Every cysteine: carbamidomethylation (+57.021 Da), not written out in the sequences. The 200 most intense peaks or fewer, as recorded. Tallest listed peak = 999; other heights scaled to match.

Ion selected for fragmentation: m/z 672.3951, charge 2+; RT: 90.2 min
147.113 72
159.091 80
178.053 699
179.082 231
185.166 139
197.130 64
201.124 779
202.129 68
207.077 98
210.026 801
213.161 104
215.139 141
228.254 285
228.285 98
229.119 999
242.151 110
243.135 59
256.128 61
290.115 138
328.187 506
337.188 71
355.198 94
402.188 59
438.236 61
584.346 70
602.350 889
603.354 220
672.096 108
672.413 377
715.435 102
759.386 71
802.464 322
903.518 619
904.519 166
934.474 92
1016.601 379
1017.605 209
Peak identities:
* 229.119 = b(2)
* 602.350 = y(6)
* 201.124 = a(2)
* 903.518 = y(9)
* 328.187 = b(3)
* 1016.601 = y(10)
* 802.464 = y(8)
* 603.354 = y(6) isotope
* 1017.605 = y(10) isotope
* 904.519 = y(9) isotope
* 215.139 = int(IT)
* 185.166 = int(LV-CO)
* 213.161 = int(LV)
* 715.435 = y(7)
* 355.198 = int(SLPG)
* 147.113 = y(1)
* 584.346 = y(6)-H2O
* 202.129 = a(2) isotope
* 197.130 = int(IT-H2O)
* 256.128 = int(PGT)
Matches: {"DLVITSLPGTVTK": "99%"}
Mods: none; Mass error: +3.6 ppm; Bond coverage: 7 of 12; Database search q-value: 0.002; Stretches of unproven order: D1-L2, P8-T12

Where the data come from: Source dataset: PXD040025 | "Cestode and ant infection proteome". The sample analysed here came from Temnothorax nylanderi. Protein cleavage by trypsin. The peptide ions were fragmented by HCD; the mass spectrometer was Q Exactive HF.